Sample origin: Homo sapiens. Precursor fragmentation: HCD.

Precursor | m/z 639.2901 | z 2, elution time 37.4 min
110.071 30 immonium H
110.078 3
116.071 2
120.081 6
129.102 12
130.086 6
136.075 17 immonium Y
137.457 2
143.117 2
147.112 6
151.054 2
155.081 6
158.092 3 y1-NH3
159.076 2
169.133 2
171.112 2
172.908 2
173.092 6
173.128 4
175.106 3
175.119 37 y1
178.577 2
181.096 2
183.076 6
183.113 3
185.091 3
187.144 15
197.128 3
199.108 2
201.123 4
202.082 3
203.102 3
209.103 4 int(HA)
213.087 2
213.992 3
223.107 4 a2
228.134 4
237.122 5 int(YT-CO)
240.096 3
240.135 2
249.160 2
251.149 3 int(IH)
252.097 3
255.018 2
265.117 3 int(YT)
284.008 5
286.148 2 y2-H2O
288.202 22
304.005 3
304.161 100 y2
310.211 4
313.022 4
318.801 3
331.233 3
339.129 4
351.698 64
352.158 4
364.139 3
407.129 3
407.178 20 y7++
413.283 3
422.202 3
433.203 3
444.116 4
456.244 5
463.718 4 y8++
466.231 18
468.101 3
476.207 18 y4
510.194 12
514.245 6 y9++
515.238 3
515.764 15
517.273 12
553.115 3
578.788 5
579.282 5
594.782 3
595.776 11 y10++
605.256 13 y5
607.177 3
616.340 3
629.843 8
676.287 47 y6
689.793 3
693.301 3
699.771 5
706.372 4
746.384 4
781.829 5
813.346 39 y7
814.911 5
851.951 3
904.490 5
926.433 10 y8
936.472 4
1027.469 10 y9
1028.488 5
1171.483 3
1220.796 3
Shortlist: {"SYTIHAEGDER": "confident"}
Calculated mass: 1276.5684 Da
Precursor error: -2.1 ppm
Matched intensity: 48%
Bond coverage: 9 of 10
From protein: Malonate--CoA ligase ACSF3, mitochondrial (ACSF3, Q4G176)
Residues: 400-410
Taxon: Homo sapiens
Observed mass: 1276.566 Da
Order not fixed by the main ion series: G8-D9